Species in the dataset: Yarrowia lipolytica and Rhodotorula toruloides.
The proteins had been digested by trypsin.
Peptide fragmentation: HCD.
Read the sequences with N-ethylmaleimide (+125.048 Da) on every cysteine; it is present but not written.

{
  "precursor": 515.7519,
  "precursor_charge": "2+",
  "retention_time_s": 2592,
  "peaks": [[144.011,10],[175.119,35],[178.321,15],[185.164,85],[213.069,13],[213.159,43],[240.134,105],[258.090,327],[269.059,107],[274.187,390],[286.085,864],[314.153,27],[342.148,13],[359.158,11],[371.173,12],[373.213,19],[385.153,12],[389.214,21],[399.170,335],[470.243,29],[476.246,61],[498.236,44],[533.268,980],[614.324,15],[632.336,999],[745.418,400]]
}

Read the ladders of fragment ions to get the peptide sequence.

Precursor neutral mass is 1029.489 Da (m/z 515.7519, charge state 2+).

From a start of water plus a proton (19.018), the y ions read from the C-terminal end:
y1 175.119: +156.101 = R
y2 274.187: +99.068 = V
y3 389.214: +115.027 = D
y4 476.246: +87.032 = S
y5 533.268: +57.022 = G
y6 632.336: +99.068 = V
y7 745.418: +113.082 = L/I
What remains between the final y ion and the whole peptide (MH+)? 285.08 = a mass that would fit C(+125.05) + G

b ladder, read from the N-terminal end, beginning with a proton (1.007):
b2 286.085: +285.078 = a mass that would fit C(+125.05) + G
b3 399.170: +113.085 = L/I
b4 498.236: +99.066 = V

That gives <gap 285.078>LVGSDVR; these steps do not settle the rest. I and L are not distinguished.

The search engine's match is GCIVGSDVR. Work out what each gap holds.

285.078: GC[Nethylmaleimide], 285.078 by calculation
Peptide mass: 1029.491 Da (calculated).

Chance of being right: 99%
Fragment annotation: 175.119 y1, 185.164 int(IV-CO), 213.159 int(IV), 258.090 a2, 274.187 y2, 286.085 b2, 314.153 int(CI-CO), 342.148 int(CI), 359.158 int(VGSD), 371.173 a3, 373.213 y7++, 389.214 y3, 399.170 b3, 470.243 a4, 476.246 y4, 498.236 b4, 533.268 y5, 614.324 y6-H2O, 632.336 y6, 745.418 y7